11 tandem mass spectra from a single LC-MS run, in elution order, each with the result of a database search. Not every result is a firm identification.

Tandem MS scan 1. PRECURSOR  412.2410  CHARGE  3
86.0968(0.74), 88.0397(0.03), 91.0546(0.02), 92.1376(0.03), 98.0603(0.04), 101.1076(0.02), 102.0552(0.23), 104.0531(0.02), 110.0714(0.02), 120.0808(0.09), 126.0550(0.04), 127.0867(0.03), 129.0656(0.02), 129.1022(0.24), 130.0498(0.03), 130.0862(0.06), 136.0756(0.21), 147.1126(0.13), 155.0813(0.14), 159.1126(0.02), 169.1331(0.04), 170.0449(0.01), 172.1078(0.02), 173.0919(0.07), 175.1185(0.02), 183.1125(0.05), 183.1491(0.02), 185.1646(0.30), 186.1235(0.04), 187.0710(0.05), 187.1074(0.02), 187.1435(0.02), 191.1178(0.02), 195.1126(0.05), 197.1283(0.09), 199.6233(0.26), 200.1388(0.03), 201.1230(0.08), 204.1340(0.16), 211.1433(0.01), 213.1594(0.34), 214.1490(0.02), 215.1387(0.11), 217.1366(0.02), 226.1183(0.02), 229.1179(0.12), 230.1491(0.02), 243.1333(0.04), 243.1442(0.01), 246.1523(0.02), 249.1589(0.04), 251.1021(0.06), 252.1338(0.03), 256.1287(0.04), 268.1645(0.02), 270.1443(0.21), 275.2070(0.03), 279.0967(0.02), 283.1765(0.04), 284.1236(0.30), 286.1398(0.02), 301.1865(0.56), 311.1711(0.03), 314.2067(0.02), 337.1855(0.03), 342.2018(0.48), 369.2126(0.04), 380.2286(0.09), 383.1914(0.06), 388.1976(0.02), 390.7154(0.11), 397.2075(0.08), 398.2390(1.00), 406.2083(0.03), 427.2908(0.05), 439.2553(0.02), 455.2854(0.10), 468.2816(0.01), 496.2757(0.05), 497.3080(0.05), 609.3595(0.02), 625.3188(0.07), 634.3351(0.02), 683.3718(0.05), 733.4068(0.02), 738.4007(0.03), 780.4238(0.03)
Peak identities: -
Best candidate: not identified

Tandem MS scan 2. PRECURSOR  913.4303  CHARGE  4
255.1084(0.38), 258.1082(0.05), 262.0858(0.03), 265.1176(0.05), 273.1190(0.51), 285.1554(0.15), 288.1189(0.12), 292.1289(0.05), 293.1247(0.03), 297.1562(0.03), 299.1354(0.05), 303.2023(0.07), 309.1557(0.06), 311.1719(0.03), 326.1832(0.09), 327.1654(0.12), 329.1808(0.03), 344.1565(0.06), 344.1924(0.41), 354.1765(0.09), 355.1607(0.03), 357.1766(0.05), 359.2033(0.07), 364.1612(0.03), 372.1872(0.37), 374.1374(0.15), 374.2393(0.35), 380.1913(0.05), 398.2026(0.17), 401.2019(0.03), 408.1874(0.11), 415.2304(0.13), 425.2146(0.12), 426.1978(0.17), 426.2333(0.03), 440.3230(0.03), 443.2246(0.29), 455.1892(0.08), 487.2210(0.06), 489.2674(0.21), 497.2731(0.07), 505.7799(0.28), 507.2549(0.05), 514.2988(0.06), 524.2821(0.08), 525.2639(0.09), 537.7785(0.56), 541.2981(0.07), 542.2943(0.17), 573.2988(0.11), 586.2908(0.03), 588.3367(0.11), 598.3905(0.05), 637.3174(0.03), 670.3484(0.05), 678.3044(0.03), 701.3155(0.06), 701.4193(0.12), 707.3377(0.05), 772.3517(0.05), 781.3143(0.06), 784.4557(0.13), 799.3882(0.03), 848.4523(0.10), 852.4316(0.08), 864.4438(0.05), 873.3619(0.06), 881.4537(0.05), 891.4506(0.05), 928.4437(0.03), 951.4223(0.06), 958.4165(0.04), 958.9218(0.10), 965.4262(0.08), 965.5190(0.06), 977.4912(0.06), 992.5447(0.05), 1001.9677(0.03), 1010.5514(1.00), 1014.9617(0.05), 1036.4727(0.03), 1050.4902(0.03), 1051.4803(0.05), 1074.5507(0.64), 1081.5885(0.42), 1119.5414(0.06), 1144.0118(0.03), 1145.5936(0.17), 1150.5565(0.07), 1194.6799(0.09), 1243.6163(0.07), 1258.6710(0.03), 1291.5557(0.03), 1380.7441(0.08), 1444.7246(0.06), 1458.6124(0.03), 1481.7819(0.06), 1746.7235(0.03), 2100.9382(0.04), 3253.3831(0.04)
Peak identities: -
Best candidate: not identified

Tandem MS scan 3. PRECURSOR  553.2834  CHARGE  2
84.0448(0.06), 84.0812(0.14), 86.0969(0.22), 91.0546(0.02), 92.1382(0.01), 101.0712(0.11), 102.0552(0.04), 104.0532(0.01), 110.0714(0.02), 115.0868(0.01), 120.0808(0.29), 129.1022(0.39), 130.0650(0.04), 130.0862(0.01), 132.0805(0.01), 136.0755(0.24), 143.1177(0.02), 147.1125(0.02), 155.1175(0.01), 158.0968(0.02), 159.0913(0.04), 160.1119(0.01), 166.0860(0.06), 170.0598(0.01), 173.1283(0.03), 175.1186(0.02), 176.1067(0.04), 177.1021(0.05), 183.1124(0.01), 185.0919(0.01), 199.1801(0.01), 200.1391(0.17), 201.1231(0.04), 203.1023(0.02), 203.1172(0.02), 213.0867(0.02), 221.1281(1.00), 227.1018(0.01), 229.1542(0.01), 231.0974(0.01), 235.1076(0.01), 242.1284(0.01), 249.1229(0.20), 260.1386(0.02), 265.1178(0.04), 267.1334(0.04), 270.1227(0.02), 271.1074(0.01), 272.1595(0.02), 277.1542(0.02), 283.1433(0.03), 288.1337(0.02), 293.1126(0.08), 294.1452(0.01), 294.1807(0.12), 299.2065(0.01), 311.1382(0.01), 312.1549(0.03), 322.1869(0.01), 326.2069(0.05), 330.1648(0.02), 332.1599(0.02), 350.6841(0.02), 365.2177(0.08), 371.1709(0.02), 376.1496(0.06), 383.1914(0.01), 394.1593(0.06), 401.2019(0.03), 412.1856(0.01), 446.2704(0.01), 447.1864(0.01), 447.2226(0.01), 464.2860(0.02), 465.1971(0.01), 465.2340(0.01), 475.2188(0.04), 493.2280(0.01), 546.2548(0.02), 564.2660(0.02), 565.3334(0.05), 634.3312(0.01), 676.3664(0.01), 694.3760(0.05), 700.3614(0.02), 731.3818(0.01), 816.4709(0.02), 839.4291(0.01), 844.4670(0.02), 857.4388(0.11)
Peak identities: -
Best candidate: unassigned

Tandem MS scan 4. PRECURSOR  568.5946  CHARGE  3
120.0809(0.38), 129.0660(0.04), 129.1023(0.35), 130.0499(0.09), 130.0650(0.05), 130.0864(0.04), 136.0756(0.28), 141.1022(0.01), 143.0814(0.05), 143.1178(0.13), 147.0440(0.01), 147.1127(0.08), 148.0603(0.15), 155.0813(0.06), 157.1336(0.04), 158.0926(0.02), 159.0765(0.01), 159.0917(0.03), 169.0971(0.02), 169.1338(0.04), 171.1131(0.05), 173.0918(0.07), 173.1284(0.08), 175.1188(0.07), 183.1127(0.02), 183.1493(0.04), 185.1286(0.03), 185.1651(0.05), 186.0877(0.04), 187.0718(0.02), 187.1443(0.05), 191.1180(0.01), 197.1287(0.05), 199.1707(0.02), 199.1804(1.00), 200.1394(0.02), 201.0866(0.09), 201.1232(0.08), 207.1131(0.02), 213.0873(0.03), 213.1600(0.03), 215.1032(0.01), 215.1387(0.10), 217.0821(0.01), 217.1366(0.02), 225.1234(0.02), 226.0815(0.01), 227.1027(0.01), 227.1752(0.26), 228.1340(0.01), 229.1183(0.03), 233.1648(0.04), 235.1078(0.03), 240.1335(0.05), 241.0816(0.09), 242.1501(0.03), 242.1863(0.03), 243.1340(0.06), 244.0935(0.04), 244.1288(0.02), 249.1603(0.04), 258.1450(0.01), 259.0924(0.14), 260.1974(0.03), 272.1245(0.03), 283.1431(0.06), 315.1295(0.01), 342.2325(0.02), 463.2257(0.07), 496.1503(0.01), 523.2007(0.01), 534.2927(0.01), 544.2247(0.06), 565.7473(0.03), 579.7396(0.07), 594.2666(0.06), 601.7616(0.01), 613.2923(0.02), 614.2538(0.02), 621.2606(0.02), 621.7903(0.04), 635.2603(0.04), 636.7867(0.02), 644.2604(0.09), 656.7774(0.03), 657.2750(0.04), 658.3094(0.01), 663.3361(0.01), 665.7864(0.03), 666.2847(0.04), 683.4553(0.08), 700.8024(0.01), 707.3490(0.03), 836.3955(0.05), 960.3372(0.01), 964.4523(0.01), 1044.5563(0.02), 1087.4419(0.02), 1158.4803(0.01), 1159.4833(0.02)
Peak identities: -
Best candidate: no reliable match

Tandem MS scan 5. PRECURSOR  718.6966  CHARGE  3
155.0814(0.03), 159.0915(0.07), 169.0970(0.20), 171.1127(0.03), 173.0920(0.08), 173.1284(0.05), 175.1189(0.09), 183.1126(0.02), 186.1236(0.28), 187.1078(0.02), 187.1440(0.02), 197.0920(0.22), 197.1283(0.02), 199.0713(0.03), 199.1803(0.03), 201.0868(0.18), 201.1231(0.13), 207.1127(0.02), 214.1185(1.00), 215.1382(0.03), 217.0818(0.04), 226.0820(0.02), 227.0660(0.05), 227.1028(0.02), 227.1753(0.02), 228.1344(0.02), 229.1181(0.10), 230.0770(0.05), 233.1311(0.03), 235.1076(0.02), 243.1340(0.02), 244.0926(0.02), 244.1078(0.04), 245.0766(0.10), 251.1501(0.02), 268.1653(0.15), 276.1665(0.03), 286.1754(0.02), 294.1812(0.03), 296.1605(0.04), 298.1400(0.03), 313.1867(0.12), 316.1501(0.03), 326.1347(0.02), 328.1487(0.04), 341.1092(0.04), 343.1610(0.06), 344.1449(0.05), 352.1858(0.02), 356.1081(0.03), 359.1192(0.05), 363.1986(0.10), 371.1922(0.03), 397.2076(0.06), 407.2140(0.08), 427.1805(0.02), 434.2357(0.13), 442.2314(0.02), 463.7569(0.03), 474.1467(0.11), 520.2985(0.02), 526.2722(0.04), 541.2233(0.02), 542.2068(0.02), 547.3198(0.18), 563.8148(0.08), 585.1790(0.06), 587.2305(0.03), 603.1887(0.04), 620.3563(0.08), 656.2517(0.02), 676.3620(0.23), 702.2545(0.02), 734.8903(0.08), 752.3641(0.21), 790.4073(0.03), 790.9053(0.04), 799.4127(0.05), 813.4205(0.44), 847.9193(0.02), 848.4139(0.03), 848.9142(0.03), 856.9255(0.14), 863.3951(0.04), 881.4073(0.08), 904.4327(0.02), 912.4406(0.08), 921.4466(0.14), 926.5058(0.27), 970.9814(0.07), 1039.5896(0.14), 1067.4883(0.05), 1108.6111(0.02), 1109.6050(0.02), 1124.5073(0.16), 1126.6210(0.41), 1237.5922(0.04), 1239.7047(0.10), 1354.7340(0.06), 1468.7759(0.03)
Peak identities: -
Best candidate: none found

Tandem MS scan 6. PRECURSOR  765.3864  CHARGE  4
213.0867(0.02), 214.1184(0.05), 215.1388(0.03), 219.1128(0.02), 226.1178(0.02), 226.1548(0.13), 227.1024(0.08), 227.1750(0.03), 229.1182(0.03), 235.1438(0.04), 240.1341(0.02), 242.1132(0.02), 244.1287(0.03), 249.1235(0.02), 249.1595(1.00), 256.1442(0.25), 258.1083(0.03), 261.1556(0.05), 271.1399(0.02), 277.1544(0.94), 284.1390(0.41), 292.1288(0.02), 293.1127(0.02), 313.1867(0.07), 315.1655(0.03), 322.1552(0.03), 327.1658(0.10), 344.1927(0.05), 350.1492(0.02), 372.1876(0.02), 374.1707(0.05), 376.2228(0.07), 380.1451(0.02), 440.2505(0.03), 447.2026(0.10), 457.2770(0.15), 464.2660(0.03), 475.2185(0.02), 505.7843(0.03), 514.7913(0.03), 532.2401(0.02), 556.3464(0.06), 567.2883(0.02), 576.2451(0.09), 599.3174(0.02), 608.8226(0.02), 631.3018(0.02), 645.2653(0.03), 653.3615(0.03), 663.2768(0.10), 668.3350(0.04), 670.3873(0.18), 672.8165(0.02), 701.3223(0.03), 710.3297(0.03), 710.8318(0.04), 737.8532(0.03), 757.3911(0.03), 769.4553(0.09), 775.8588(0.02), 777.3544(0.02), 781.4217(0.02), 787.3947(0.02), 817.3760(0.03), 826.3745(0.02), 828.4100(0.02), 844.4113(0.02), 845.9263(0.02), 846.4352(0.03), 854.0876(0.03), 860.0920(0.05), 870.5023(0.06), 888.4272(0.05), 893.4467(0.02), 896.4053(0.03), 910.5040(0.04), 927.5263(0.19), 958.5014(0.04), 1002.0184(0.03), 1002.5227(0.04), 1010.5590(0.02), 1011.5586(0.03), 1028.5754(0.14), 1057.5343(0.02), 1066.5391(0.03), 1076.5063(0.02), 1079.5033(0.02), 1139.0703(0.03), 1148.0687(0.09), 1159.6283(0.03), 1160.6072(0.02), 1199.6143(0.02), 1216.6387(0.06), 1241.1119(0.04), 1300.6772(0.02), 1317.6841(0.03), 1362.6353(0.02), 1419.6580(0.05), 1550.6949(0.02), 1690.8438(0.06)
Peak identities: -
Best candidate: unassigned

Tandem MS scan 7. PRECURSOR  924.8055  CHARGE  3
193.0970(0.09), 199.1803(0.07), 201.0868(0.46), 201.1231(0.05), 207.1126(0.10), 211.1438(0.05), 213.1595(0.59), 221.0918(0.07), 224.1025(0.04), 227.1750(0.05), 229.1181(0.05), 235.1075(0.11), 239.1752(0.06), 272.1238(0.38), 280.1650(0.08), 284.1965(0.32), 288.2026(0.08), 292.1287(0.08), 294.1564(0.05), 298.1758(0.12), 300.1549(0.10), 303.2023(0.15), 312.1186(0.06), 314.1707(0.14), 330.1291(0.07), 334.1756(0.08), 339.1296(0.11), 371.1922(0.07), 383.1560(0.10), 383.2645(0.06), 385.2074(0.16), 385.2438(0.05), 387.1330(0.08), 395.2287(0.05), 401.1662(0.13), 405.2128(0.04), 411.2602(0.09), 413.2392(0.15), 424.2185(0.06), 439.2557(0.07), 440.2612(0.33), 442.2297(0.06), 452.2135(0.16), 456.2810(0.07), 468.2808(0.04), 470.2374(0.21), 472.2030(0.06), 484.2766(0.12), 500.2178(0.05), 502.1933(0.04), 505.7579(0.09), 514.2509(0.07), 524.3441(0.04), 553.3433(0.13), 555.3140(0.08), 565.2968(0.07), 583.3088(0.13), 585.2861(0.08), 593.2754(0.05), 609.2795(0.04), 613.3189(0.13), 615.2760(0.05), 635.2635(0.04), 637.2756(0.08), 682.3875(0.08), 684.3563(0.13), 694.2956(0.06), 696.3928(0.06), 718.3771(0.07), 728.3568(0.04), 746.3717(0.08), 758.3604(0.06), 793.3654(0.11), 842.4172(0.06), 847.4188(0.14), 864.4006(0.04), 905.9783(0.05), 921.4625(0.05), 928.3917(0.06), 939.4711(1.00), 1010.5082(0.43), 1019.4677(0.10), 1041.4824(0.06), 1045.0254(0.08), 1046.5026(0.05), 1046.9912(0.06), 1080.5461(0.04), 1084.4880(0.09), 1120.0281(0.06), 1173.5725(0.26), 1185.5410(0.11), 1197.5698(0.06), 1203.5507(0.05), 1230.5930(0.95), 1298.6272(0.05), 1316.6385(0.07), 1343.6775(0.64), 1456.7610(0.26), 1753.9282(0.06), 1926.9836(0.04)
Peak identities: -
Best candidate: unknown

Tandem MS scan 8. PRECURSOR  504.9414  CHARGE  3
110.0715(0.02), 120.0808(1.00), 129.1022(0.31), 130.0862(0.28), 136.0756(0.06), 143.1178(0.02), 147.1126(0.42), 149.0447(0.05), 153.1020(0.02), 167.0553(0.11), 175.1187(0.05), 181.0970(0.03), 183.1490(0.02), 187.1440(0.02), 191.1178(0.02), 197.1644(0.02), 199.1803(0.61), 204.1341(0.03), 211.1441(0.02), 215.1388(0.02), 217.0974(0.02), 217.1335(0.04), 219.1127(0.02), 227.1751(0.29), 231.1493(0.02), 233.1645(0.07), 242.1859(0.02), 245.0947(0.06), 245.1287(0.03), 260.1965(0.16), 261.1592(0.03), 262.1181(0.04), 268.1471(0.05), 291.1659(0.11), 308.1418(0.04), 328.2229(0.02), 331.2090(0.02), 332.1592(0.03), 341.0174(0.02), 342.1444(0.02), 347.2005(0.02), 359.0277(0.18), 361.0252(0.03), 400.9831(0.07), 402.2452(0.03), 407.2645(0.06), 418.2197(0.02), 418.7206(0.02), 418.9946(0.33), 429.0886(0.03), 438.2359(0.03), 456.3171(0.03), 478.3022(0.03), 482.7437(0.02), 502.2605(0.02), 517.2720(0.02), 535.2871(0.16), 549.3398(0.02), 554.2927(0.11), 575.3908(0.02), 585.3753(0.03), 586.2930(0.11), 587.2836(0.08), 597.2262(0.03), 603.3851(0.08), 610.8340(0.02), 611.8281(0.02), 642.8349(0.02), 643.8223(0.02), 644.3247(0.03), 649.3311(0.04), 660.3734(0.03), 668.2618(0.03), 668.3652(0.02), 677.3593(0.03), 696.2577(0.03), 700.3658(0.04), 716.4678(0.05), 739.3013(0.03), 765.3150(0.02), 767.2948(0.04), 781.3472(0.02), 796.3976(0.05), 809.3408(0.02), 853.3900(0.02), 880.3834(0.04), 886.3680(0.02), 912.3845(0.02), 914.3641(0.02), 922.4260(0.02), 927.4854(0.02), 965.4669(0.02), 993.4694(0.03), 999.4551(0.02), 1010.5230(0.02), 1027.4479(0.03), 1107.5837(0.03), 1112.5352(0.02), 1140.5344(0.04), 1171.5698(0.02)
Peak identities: -
Best candidate: unassigned
Part of the spectrum fits: KTLLFIFNPFSGK (3+, m/z 504.63): 147.1126: y1+ | 204.1341: y2+ | 291.1659: y3+ | 438.2359: y4+ | 456.3171: b4+ | 535.2871: y5+ | 603.3851: b5+ | 649.3311: y6+ | 716.4678: b6+ | 796.3976: y7+

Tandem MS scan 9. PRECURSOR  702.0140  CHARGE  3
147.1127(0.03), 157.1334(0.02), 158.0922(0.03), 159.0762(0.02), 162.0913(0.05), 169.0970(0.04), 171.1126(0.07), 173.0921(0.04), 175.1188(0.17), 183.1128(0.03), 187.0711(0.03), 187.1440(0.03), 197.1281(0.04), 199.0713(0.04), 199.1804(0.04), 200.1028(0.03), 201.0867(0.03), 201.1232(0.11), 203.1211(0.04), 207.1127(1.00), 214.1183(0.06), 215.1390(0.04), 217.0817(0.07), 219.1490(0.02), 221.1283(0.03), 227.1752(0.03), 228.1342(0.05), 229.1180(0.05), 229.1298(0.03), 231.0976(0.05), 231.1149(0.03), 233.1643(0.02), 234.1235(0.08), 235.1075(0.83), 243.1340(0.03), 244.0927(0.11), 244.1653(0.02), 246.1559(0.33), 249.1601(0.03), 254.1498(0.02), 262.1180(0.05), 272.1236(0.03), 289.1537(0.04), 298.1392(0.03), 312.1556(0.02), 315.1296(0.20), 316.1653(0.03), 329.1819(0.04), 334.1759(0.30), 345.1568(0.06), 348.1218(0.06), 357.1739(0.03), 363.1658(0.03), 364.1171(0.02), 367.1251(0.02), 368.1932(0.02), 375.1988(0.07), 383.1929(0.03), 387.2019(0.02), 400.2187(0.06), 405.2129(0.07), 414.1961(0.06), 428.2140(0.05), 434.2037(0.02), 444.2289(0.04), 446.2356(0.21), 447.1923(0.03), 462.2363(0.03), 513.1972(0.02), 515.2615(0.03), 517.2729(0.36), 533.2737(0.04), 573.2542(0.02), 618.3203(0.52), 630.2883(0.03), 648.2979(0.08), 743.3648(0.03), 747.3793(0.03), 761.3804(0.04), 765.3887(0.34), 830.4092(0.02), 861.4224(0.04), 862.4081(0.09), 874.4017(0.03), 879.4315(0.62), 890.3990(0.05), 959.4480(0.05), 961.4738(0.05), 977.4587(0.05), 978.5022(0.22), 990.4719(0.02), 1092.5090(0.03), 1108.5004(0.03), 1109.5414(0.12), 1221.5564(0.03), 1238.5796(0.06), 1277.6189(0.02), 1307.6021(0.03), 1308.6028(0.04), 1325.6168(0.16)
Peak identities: -
Best candidate: no peptide assigned

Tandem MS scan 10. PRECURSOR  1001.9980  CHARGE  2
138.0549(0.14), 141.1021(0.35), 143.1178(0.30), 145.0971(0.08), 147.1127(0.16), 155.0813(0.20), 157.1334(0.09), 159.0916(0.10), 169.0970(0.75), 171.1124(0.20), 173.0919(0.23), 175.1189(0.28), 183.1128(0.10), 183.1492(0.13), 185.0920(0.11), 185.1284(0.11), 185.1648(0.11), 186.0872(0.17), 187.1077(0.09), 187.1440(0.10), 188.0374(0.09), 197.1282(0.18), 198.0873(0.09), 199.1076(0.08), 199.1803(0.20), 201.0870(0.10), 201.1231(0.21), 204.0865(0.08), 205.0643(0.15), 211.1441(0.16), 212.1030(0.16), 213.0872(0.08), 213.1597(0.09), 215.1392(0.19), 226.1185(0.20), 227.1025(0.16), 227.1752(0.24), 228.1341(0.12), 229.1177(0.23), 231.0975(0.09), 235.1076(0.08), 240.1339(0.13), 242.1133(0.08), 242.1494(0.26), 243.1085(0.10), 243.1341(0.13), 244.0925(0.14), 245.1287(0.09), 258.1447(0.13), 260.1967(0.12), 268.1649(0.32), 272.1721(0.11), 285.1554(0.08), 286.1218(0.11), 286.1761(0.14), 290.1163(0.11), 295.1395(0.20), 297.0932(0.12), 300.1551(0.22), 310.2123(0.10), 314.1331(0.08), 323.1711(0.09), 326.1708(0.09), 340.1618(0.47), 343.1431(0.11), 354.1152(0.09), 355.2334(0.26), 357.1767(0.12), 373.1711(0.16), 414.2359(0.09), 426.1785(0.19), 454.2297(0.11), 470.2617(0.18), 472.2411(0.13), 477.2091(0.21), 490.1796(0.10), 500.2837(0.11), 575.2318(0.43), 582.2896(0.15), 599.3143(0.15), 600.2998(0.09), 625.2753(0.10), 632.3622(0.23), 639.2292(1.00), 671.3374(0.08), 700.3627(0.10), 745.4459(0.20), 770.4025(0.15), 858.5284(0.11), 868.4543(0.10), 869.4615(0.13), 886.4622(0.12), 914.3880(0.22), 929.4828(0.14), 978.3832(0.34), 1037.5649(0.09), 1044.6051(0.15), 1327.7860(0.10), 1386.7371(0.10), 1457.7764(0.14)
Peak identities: -
Best candidate: none found

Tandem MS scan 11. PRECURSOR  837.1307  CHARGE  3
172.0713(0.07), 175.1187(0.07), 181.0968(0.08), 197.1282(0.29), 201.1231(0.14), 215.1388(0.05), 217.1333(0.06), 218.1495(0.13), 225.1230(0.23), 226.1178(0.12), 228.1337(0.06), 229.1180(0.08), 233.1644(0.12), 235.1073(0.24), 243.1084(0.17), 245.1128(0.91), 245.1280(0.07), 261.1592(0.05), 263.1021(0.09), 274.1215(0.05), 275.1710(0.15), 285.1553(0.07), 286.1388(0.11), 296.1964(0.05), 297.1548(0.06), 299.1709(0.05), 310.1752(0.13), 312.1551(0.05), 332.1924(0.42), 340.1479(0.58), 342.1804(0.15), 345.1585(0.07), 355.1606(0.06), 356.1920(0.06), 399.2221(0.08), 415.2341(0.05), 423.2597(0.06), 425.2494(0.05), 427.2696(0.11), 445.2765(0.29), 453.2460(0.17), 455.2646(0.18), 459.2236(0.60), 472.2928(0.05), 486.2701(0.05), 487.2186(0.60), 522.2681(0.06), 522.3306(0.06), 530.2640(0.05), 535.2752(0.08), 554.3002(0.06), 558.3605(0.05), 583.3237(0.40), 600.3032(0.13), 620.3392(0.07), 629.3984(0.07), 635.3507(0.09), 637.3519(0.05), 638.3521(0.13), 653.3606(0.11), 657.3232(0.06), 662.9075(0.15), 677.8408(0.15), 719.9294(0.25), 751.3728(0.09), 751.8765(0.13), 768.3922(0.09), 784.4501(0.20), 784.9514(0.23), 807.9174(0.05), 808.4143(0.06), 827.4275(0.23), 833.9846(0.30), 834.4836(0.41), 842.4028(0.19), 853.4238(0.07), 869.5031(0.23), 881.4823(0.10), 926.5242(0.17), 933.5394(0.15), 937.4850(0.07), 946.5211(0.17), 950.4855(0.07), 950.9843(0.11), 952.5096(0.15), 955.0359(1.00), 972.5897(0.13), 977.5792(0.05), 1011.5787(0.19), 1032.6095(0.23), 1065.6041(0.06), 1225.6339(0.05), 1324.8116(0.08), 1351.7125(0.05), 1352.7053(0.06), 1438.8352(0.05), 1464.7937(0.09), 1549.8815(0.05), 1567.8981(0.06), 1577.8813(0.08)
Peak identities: -
Best candidate: unassigned

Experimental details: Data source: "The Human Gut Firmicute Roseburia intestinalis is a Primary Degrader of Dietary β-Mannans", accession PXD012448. Organism: Roseburia intestinalis L1-82. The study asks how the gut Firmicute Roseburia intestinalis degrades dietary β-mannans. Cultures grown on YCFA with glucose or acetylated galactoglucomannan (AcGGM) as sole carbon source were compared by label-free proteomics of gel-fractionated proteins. Digested with trypsin. For these measurements the instrument was Q Exactive and fragmentation was done by HCD.